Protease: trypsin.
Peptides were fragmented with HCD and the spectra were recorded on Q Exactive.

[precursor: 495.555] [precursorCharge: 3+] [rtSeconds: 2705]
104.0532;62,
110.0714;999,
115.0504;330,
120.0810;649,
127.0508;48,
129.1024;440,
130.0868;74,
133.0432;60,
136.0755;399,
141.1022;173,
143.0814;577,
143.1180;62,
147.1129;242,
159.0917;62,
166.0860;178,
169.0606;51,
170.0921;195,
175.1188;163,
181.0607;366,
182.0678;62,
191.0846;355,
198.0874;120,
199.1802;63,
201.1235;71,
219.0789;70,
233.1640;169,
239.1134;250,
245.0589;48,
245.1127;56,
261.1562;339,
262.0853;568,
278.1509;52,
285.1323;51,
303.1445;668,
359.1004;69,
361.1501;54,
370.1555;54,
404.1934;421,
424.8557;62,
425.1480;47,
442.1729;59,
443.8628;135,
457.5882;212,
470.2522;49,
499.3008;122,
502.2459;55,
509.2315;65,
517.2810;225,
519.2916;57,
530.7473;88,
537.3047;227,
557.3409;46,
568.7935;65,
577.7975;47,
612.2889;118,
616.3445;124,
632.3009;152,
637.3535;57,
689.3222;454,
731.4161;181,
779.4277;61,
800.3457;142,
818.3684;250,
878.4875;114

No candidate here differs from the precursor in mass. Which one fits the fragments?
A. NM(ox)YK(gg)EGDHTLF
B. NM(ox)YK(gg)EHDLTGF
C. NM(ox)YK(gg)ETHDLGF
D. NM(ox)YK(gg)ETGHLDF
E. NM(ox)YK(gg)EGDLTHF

E, which is NM(ox)YK(gg)EGDLTHF. Matched b and y ions: 9 for A, 7 for B, 7 for C, 7 for D and 11 for E.

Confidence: 99%
Annotation: 104.0532 = immonium M, 110.0714 = immonium H, 120.0810 = immonium F, 136.0755 = immonium Y, 166.0860 = y1, 198.0874 = b2-CH4SO, 239.1134 = internal-TH, 245.0589 = b2-NH3, 262.0853 = b2, 285.1323 = y2-H2O, 303.1445 = y2, 361.1501 = b3-CH4SO, 404.1934 = y3, 425.1480 = b3, 517.2810 = y4, 530.7473 = y8++, 612.2889 = y9++, 632.3009 = y5, 689.3222 = y6, 800.3457 = y7-H2O, 818.3684 = y7